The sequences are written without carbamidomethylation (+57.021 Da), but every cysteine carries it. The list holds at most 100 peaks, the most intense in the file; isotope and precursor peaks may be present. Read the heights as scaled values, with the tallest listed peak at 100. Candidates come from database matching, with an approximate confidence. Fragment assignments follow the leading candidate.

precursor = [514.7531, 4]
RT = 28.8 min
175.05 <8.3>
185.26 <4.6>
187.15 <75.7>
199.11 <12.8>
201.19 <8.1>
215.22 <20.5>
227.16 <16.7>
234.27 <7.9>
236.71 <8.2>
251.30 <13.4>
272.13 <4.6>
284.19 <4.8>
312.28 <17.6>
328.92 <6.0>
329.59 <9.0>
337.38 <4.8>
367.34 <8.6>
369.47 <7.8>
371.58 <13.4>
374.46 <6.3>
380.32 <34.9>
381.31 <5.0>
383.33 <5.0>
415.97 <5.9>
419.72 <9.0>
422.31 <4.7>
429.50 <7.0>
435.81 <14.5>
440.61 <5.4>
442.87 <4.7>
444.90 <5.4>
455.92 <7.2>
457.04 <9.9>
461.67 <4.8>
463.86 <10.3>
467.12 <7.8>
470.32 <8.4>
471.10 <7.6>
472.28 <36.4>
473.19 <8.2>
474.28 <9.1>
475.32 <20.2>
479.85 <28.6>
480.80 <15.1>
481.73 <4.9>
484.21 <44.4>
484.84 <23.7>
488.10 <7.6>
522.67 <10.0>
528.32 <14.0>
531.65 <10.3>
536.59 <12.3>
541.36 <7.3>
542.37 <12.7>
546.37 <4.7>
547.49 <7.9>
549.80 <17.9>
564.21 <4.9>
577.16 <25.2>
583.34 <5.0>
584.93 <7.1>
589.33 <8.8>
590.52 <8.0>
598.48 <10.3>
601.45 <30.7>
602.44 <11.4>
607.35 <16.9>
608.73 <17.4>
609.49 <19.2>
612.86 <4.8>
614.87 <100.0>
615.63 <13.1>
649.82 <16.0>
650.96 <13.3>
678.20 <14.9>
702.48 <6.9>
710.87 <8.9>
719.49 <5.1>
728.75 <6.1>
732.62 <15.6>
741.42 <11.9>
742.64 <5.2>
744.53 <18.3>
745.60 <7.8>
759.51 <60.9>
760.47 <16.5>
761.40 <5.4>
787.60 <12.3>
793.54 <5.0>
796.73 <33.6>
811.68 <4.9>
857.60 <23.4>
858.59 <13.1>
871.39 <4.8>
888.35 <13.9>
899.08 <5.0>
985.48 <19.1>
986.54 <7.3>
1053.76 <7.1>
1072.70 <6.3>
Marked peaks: y1+ +R at 175.05, y2+ +H at 312.28, y3+ +C at 472.28, y3++ at 236.71, y4+ +E at 601.45, y5+ +T at 702.48, y6+ +G at 759.51, y6++ at 380.32, y7+ +E at 888.35, y8+ +P at 985.48, y9++ +I at 549.80, y10++ +D at 607.35, y12++ +YS at 732.62, y13++ +K at 796.73, y13+++ at 531.65, y15+++ +LH at 614.87, b2+ +TL at 215.22, b7++ at 422.31, b8++ +D at 479.85, b9++ +I at 536.59, b10++ +P at 584.93, b12++ +EG at 678.20, y4-H2O+ at 583.34, y6-H2O+ at 741.42, y7-NH3+ at 871.39, a2+ at 187.15, y3+ 13C at 473.19, y4+ 13C at 602.44, y6+ 13C at 760.47, y8+ 13C at 986.54
ID: TLLHKYSDIPEGTECHR (very high, 99%)
Modifications: only the fixed ones
Elemental formula: C88H138N26O29S
Bond coverage: 13 of 16
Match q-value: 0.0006
From protein: NADH dehydrogenase [ubiquinone] 1 alpha subcomplex subunit 11 (NDUFA11, A0A8D1UWC0)
Location: 4-20
Protein's organism: Sus scrofa
Neutral mass: 2054.983 Da
Stretches of unproven order: T1-L2, L3-H4, Y6-S7

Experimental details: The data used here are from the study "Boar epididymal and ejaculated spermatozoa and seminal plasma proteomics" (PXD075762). Sample from Sus scrofa domesticus. Experimental condition: strain: Pietrain; material: ejaculated spermatozoa; health: mature fertile; fraction: gel band 18; extract: SDS extraction, SDS-PAGE in-gel tryptic digest. The enzyme used for digestion was trypsin. Run on LTQ Orbitrap Velos, fragmented with CID. Fragment masses are of low resolution, good to about 0.5 m/z.